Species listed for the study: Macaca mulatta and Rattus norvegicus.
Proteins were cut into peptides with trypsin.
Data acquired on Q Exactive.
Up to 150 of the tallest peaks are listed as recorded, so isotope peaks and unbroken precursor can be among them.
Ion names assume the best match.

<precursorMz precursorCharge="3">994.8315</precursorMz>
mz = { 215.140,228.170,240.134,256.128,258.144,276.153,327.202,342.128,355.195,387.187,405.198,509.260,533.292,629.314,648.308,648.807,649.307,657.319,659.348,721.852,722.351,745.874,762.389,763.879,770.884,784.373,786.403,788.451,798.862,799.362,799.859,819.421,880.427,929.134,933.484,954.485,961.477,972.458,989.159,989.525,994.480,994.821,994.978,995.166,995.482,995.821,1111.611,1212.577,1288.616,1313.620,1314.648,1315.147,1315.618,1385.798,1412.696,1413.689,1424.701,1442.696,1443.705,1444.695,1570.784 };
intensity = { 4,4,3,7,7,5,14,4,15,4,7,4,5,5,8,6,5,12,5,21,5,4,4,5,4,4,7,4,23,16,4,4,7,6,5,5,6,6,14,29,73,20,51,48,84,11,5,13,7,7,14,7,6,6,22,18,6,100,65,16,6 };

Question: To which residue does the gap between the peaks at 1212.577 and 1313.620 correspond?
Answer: Difference 101.043, in line with threonine (T) (residue mass 101.048).

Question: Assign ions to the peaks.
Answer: 276.153 [y2], 405.198 [y3], 533.292 [y4], 933.484 [y8], 1288.616 [y11], 1442.696 [y13], 721.852 [y13^2+], 1570.784 [y14], 1314.648 [y24^2+], 256.128 [b3], 355.195 [b4], 784.373 [b8], 954.485 [b10], 1212.577 [b12], 1313.620 [b13], 657.319 [b13^2+], 1412.696 [b14], 770.884 [b15^2+], 819.421 [b16^2+], 258.144 [y2-H2O], 387.187 [y3-H2O], 1424.701 [y13-H2O], 648.308 [b13-H2O^2+], 762.389 [b15-NH3^2+], 327.202 [a4], 989.159 [p-NH3^3+], 215.140 [int(TL)], 228.170 [int(VK)], 648.807 [b13-H2O^2+ iso1], 649.307 [b13-H2O^2+ iso2], 722.351 [y13^2+ iso1], 1315.147 [y24^2+ iso1], 1413.689 [b14 iso1], 1443.705 [y13 iso1]

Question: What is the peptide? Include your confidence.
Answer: TPGVGKEDAVEETVKPGPEEGTLEKEEK
Assignment confidence: 99%

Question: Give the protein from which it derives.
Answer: Microtubule associated protein 1A (MAP1A, F6VXP6, Macaca mulatta), residues 1222 to 1249; it is shared, with other genes numbering 1.

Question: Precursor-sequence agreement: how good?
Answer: The expected m/z is 994.8312, making the error +0.3 ppm.

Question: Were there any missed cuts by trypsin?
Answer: 2 altogether: after K6 and K25.